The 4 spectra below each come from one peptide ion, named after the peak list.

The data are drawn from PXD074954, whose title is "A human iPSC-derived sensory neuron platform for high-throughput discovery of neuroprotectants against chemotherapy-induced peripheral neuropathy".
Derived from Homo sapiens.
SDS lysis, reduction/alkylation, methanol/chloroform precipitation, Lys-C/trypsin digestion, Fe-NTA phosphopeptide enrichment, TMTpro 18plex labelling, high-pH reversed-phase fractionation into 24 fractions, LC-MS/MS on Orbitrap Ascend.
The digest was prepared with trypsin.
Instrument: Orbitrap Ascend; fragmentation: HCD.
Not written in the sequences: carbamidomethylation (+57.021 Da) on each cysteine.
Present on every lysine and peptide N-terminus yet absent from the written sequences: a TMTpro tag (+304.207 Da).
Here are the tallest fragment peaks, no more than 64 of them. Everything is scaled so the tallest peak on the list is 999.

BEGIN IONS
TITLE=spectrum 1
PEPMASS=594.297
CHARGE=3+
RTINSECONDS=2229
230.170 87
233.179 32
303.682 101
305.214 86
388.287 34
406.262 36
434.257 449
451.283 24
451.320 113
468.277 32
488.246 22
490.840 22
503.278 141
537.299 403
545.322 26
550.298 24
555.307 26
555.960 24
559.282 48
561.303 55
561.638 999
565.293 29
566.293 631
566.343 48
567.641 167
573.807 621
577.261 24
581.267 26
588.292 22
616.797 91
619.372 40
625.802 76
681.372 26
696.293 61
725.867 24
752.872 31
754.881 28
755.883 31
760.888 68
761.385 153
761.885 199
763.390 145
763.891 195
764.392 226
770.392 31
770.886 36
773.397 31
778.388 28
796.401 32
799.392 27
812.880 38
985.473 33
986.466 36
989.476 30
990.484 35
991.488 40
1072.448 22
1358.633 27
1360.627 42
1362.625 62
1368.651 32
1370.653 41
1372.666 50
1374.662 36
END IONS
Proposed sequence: YS[Phospho]PPRDDDK
Est. probability: 0.99
Monoisotopic mass: 1779.8690 Da
Annotated peaks:
m/z 305.21: tag ion
m/z 451.32: y1
m/z 468.28: b1
m/z 537.30: b2-H3PO4
m/z 559.28: b7-H3PO4++
m/z 561.64: precursor-H3PO4+++
m/z 565.29: y7-NH3++
m/z 566.34: y2
m/z 573.81: y7++
m/z 581.27: internal-PPRDD
m/z 588.29: precursor-H2O+++
m/z 616.80: b8-H3PO4++
m/z 681.37: y3
m/z 696.29: internal-PPRDDD
m/z 778.39: y4-H2O
m/z 796.40: y4
m/z 985.47: b5

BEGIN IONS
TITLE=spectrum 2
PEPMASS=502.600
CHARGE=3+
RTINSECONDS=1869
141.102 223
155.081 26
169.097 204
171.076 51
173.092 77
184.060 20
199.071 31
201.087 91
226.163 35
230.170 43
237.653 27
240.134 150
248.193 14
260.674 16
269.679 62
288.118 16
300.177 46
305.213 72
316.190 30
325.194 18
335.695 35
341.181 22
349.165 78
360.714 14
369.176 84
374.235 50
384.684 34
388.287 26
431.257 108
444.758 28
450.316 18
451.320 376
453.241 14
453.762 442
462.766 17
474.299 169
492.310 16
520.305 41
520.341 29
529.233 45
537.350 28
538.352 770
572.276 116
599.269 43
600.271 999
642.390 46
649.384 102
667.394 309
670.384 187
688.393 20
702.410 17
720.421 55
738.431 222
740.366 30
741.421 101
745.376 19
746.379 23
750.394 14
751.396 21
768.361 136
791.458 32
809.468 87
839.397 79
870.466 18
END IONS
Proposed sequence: S[Phospho]GAPAAESK
Est. probability: 0.99
Monoisotopic mass: 1504.7784 Da
Annotated peaks:
m/z 141.10: internal-AP-CO
m/z 169.10: internal-AP
m/z 173.09: internal-AE-CO
m/z 201.09: internal-AE
m/z 226.16: y1++
m/z 240.13: internal-APA
m/z 260.67: y2-H2O++
m/z 269.68: y2++
m/z 288.12: internal-AES
m/z 305.21: tag ion
m/z 325.19: y3-H2O++
m/z 360.71: y4-H2O++
m/z 369.18: internal-PAAE
m/z 431.26: b2-H3PO4
m/z 444.76: y6-H2O++
m/z 451.32: y1
m/z 453.76: y6++
m/z 520.34: y2-H2O
m/z 529.23: b2
m/z 538.35: y2
m/z 572.28: a3
m/z 600.27: b3
m/z 649.38: y3-H2O
m/z 667.39: y3
m/z 670.38: b5-H3PO4
m/z 720.42: y4-H2O
m/z 738.43: y4
m/z 740.37: a5
m/z 741.42: b6-H3PO4
m/z 768.36: b5
m/z 791.46: y5-H2O
m/z 809.47: y5
m/z 839.40: b6
m/z 870.47: b7-H3PO4

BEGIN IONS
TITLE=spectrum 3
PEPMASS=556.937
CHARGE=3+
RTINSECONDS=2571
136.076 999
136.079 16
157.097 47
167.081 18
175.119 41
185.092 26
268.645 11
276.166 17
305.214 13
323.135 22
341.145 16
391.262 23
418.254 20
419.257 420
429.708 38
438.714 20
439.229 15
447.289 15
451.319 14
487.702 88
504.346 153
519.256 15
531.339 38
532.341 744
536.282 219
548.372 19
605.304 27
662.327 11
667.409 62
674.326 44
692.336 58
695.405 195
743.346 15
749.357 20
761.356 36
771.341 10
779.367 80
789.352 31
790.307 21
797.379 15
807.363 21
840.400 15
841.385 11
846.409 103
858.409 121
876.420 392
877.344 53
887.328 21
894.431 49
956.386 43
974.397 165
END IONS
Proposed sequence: NLYPSSS[Phospho]PYTR
Est. probability: 0.90
Runners-up: NLYPSS[Phospho]SPYTR (prob. 0.10)
The doubt is over which residue is modified.
Monoisotopic mass: 1667.7881 Da
Annotated peaks for the first candidate:
m/z 136.08: imm(Y)
m/z 157.10: internal-PS-CO
m/z 167.08: internal-PS-H2O
m/z 175.12: y1
m/z 185.09: internal-PS
m/z 268.65: y4++
m/z 276.17: y2
m/z 305.21: tag ion
m/z 391.26: a1
m/z 419.26: b1
m/z 438.71: y8-H3PO4++
m/z 439.23: y3
m/z 487.70: y8++
m/z 504.35: a2
m/z 519.26: y4-NH3
m/z 532.34: b2
m/z 536.28: y4
m/z 605.30: y5-H3PO4
m/z 667.41: a3
m/z 692.34: y6-H3PO4
m/z 695.41: b3
m/z 779.37: y7-H3PO4
m/z 790.31: y6
m/z 876.42: y8-H3PO4
m/z 877.34: y7
m/z 956.39: y8-H2O
m/z 974.40: y8

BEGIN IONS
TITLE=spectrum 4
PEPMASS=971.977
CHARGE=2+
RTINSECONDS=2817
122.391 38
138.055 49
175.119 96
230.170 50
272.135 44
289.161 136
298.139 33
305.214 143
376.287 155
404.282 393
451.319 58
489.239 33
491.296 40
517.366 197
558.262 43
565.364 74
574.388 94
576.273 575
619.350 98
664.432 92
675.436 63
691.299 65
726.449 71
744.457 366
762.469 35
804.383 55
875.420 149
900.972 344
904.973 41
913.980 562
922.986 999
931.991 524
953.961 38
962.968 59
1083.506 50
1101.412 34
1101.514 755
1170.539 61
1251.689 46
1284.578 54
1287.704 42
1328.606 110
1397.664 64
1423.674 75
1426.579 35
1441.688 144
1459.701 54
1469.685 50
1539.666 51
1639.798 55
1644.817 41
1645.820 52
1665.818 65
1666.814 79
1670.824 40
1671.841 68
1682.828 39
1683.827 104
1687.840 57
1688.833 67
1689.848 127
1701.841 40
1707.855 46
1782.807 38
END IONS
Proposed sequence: VLGTS[Phospho]PEAIDSAENR
Est. probability: 0.99
Monoisotopic mass: 1941.9369 Da
Annotated peaks:
m/z 175.12: y1
m/z 272.14: y2-NH3
m/z 289.16: y2
m/z 298.14: internal-PEA
m/z 305.21: tag ion
m/z 376.29: a1
m/z 404.28: b1
m/z 489.24: y4
m/z 517.37: b2
m/z 558.26: y5-H2O
m/z 574.39: b3
m/z 576.27: y5
m/z 675.44: b4
m/z 691.30: y6
m/z 744.46: b5-H3PO4
m/z 804.38: y7
m/z 875.42: y8
m/z 922.99: precursor-H3PO4++
m/z 962.97: precursor-H2O++
m/z 1083.51: y10-H2O
m/z 1101.51: y10
m/z 1170.54: y11-H3PO4
m/z 1328.61: y13-H3PO4
m/z 1426.58: y13
m/z 1441.69: y14-H3PO4
m/z 1539.67: y14